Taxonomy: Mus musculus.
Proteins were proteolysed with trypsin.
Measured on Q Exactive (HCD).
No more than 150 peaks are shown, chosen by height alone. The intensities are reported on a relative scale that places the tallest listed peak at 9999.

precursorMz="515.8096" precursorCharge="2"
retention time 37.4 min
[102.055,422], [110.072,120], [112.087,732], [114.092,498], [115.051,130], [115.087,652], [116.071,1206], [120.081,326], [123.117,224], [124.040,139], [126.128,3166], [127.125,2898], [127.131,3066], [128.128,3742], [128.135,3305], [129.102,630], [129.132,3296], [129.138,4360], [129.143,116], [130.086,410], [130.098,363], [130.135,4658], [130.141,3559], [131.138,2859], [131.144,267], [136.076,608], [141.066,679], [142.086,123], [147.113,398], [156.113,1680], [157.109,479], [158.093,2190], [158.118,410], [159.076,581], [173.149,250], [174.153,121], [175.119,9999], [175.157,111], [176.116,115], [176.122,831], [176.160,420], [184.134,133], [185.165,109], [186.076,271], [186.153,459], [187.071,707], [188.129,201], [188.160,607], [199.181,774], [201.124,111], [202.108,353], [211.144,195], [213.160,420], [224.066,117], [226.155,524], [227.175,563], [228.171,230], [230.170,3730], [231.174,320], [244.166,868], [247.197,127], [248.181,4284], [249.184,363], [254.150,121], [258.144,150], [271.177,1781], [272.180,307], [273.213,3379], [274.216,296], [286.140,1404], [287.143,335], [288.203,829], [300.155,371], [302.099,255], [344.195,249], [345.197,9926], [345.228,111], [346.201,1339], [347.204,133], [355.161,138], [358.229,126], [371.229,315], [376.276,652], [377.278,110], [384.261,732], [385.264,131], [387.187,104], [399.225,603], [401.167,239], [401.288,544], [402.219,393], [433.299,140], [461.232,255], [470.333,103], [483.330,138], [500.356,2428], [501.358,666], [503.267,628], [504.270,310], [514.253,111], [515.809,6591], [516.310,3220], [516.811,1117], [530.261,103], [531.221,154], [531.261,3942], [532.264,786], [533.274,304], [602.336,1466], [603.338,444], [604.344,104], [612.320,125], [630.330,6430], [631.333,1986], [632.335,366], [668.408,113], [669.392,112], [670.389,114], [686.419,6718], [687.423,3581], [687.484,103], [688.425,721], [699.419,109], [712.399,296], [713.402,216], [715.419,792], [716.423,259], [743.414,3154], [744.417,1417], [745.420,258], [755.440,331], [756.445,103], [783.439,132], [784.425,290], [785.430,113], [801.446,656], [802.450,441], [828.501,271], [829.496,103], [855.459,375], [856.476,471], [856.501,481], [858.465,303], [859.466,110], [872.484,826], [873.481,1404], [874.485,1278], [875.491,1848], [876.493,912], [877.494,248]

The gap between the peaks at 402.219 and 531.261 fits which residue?
Observed 129.042, residue mass 129.043, matched to glutamate (E).

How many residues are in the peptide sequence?
7 amino acid residues.

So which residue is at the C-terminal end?
Arginine, i.e. R.

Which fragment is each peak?
175.12 -> y1 +R; 288.20 -> y2 +L; 401.29 -> y3 +L; 500.36 -> y4 +V; 686.42 -> y6 +GE; 345.20 -> b1 +[TMT6plex]-N[Deamidated]; 402.22 -> b2 +G; 531.26 -> b3 +E; 630.33 -> b4 +V; 743.41 -> b5 +L; 856.50 -> b6 +L; 157.11 -> y1-18; 158.09 -> y1-17; 271.18 -> y2-17; 384.26 -> y3-17; 483.33 -> y4-17; 668.41 -> y6-18; 669.39 -> y6-17; 612.32 -> b4-18; 503.27 -> a3; 602.34 -> a4; 715.42 -> a5; 828.50 -> a6; 515.81 -> precursor^2+; 159.08 -> internal GE-28; 185.17 -> internal VL-28; 187.07 -> internal GE; 199.18 -> internal LL-28; 213.16 -> internal VL; 227.18 -> internal LL; 286.14 -> internal GEV; 399.23 -> internal GEVL; 102.06 -> imm E; 112.09 -> imm R-17; 230.17 -> tag ion; 126.13 -> reporter ion; 127.13 -> reporter ion; 127.13 -> reporter ion; 128.13 -> reporter ion; 128.14 -> reporter ion; 129.13 -> reporter ion; 129.14 -> reporter ion; 129.14 -> reporter ion; 130.14 -> reporter ion; 130.14 -> reporter ion; 131.14 -> reporter ion; 131.14 -> reporter ion; 176.12 -> y1 isotope; 231.17 -> tag ion isotope; 272.18 -> y2-17 isotope; 287.14 -> internal GEV isotope; 346.20 -> b1 isotope; 347.20 -> b1 2nd isotope; 385.26 -> y3-17 isotope; 501.36 -> y4 isotope; 504.27 -> a3 isotope; 516.31 -> precursor^2+ isotope; 516.81 -> precursor^2+ 2nd isotope; 532.26 -> b3 isotope; 603.34 -> a4 isotope; 604.34 -> a4 2nd isotope; 631.33 -> b4 isotope; 632.34 -> b4 2nd isotope; 687.42 -> y6 isotope; 688.43 -> y6 2nd isotope; 716.42 -> a5 isotope; 744.42 -> b5 isotope; 745.42 -> b5 2nd isotope

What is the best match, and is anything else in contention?
[TMT6plex]-N[Deamidated]GEVLLR (prob. 0.99)

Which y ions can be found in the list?
y1, y2, y3, y4 and y6.

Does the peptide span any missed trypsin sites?
None were missed.